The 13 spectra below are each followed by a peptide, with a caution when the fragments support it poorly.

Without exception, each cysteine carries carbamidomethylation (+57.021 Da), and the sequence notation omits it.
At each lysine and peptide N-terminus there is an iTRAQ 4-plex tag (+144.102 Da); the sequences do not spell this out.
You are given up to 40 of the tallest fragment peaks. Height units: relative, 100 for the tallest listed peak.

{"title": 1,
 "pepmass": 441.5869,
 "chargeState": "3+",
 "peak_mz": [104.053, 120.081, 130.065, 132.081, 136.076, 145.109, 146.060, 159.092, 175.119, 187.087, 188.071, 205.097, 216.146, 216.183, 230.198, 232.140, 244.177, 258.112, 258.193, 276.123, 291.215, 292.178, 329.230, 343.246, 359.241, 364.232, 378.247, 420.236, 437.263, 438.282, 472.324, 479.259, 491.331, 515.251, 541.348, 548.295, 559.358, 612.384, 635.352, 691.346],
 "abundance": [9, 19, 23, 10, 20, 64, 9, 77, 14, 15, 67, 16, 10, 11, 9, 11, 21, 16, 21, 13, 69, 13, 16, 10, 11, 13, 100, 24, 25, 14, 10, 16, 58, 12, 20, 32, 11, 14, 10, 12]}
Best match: unknown

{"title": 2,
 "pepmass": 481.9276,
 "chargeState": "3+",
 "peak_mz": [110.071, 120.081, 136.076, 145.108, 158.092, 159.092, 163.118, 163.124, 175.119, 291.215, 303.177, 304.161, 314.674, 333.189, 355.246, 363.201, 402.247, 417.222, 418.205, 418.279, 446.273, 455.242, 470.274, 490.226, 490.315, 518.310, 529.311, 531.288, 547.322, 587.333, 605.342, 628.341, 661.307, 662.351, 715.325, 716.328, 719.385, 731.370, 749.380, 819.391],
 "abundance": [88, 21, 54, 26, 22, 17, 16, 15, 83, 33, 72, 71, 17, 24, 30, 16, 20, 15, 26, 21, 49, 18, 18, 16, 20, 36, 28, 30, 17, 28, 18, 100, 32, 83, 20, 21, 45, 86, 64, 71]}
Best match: unidentified

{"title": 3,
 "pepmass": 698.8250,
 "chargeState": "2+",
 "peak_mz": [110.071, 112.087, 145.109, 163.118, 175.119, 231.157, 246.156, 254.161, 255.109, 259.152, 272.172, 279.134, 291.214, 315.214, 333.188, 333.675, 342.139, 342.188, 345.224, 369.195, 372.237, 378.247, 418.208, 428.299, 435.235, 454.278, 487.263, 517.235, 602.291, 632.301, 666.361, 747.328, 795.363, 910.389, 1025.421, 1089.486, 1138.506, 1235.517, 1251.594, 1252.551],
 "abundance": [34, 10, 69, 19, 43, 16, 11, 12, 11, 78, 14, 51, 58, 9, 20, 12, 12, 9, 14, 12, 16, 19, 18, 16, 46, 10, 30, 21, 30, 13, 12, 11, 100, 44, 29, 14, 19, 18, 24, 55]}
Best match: none found

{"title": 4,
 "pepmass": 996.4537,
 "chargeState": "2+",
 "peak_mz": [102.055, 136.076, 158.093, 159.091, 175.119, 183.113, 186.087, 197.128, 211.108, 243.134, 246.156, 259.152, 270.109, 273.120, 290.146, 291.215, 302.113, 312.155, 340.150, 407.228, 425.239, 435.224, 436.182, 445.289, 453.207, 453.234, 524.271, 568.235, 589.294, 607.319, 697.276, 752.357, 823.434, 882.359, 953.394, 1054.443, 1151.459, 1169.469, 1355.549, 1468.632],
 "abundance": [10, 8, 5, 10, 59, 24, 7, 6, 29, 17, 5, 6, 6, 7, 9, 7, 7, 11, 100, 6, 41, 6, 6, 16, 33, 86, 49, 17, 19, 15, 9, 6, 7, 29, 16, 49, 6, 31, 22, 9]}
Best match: no reliable match

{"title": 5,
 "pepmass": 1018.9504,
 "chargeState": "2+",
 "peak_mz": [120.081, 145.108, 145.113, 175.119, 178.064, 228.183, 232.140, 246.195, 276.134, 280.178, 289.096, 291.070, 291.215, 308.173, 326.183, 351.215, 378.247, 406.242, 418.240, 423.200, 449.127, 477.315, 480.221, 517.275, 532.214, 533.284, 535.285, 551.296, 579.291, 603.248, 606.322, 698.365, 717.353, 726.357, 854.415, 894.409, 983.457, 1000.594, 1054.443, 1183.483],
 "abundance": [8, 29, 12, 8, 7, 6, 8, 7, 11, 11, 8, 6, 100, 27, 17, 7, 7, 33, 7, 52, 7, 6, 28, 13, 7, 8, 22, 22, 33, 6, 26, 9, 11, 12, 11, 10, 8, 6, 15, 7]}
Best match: not identified

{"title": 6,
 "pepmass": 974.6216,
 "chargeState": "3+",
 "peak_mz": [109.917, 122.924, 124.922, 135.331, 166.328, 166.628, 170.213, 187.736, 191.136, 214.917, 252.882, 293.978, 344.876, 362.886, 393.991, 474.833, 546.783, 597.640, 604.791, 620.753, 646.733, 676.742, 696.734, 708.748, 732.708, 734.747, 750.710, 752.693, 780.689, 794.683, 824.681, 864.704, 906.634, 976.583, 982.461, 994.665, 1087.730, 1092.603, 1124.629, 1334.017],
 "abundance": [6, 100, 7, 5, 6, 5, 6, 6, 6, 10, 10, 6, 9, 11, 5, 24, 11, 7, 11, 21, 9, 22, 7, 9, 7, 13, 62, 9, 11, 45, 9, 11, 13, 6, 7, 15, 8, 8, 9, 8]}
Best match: unknown

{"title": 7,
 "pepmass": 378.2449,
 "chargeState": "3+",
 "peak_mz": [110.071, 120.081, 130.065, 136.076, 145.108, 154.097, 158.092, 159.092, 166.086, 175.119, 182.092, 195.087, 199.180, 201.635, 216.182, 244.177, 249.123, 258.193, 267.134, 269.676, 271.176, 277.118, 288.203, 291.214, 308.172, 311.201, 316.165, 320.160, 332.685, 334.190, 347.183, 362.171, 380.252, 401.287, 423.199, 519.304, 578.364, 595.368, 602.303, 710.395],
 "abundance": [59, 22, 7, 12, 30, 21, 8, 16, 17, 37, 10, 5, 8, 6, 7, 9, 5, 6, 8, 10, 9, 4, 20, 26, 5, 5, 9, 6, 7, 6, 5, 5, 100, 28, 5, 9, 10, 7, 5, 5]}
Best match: unknown

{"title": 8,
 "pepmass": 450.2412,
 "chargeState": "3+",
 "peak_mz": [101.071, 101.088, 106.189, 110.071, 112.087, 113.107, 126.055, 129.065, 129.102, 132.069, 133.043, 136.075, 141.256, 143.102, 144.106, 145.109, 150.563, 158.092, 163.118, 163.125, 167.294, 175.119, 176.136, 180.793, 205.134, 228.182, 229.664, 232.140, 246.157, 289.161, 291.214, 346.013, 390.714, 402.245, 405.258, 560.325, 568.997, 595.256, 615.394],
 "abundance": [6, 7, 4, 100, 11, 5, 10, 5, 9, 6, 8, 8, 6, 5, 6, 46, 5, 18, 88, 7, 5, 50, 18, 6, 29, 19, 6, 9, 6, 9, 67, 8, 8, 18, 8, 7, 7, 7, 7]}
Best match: not identified

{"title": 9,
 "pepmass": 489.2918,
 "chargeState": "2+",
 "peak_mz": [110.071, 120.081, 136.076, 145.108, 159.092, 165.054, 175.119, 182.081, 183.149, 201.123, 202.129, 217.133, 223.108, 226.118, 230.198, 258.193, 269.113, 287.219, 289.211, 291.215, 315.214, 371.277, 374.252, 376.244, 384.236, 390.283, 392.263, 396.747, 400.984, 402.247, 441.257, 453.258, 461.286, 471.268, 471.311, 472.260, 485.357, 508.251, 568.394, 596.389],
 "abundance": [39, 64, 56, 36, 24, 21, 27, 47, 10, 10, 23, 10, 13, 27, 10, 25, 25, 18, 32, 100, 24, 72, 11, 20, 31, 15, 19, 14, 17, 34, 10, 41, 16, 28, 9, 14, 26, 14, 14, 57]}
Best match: no reliable match

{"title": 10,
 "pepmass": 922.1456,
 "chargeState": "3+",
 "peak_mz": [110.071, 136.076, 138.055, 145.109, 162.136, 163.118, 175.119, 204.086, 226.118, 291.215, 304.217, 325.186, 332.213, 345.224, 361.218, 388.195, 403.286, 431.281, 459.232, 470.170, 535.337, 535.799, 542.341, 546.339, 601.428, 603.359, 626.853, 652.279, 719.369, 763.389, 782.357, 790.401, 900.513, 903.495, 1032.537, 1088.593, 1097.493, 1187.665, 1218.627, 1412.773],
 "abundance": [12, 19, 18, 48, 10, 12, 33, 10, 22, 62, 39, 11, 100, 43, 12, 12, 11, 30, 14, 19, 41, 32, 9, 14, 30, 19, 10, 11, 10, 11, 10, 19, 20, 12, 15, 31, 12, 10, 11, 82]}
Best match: no reliable match

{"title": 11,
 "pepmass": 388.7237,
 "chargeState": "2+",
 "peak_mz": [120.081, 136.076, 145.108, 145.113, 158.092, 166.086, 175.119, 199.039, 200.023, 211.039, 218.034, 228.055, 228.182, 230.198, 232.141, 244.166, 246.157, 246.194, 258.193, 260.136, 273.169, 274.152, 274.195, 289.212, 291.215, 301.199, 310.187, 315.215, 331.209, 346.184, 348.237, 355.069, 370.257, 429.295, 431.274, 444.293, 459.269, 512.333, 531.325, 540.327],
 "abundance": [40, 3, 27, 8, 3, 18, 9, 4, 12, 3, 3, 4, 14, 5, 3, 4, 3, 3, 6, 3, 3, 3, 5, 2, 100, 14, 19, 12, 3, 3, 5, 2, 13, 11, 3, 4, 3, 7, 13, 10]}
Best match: none found

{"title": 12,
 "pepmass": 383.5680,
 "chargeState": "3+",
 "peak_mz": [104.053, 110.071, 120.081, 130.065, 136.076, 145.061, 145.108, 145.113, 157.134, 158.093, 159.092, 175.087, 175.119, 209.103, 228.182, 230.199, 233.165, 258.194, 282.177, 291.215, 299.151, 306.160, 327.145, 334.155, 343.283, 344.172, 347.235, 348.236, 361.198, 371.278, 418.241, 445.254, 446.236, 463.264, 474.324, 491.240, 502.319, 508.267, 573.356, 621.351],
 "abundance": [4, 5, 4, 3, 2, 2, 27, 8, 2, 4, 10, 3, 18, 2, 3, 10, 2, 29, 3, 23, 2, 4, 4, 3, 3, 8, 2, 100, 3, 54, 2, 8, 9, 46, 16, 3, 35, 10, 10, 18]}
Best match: unassigned

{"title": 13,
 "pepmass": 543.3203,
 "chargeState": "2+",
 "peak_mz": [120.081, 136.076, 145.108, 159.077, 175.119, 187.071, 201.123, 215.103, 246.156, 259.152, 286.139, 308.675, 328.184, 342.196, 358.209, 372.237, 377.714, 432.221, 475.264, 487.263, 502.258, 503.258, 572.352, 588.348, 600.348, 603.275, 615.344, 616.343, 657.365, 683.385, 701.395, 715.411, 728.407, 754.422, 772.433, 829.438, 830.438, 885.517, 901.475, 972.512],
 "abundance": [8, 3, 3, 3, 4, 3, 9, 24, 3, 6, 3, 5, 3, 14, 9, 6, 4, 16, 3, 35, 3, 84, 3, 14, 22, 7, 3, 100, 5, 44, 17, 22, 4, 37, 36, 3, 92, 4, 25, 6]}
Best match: unidentified

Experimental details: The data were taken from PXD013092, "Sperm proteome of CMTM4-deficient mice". Origin (species): Mus musculus. Conditions of this sample: material: sperm; itraq mix: Cmtm4 knockout and wild type. Proteins were digested with trypsin. Spectrometer: Q Exactive.